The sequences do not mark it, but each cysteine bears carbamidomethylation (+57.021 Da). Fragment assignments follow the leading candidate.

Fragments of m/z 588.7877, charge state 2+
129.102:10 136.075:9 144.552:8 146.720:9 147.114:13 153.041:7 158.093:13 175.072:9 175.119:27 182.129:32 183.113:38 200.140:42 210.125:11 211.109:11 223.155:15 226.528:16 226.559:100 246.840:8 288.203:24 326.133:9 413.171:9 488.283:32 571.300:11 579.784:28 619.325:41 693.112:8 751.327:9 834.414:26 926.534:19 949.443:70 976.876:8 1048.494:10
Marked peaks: 175.119 -> y1 +R, 288.203 -> y2 +L, 488.283 -> y4 +AE, 619.325 -> y5 +M, 834.414 -> y7 +SQ, 949.443 -> y8 +D, 158.093 -> y1-NH3, 210.125 -> b2-H2O, 211.109 -> b2-NH3, 326.133 -> b3-NH3, 413.171 -> b4-NH3, 200.140 -> a2, 579.784 -> precursor-H2O(2+)
Possible peptides:
1. QVDSQMAELR (near certain, 99%)
Formula: C47H81N15O18S; Error: +0.3 ppm; Intensity explained: 50%; Bond coverage: 6 of 9; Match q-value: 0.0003; Protein match: Uncharacterized protein (FOMPIDRAFT_1047580, S8EE71); Position in protein: 616-625; Neutral mass: 1175.561 Da; Order not shown by the fragments: Q1-V2, S4-Q5, A7-E8

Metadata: Organism: Fomitopsis pinicola. The proteins were cleaved with trypsin. The experiment used Orbitrap Exploris 480 as its mass spectrometer.